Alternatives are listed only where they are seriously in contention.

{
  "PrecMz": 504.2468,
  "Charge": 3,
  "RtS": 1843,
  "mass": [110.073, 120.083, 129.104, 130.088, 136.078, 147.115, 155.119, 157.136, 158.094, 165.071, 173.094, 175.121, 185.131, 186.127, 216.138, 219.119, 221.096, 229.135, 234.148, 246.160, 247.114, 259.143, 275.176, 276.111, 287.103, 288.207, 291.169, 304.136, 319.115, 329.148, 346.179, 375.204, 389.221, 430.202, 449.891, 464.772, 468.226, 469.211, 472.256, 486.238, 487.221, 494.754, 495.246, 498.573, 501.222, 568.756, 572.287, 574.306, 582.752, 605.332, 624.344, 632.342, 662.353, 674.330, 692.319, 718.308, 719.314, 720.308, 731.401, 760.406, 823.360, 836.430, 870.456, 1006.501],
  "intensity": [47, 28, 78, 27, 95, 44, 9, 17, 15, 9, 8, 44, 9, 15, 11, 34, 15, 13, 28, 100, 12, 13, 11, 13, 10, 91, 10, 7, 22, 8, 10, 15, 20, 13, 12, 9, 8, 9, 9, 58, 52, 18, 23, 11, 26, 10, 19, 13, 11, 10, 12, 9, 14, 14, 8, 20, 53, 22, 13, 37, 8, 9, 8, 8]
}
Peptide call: YGFHGTSHNYISK - 99%
PTMs: none
Formula: C69H95N19O20
Calculated monoisotopic mass: 1509.7001 Da
Intensity explained: 40%
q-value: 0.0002
Protein match: Acetate kinase (ackA, A0A1D2LLN0)
Organism: Brochothrix thermosphacta
Interpreted peaks: imm H = 110.07, imm F = 120.08, y1-H2O = 129.10, y1-NH3 = 130.09, imm Y = 136.08, y1 = 147.12, y2-H2O = 216.14, b2 = 221.10, y2 = 234.15, y12^3 = 449.89, b4-H2O = 487.22, y9-H2O^2 = 494.75, y9-NH3^2 = 495.25, p-NH3^3 = 498.57, b9^2 = 501.22, y10^2 = 572.29, b10^2 = 582.75, y5 = 624.34, y12^2 = 674.33, y9 = 1006.50

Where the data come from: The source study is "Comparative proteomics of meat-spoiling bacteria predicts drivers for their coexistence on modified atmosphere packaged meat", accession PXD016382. Recorded for this sample: material: bacterial cells; medium: meat simulation medium; time: exponential growth phase. The protease here was trypsin. Note that the data were acquired on Q Exactive HF-X with HCD fragmentation.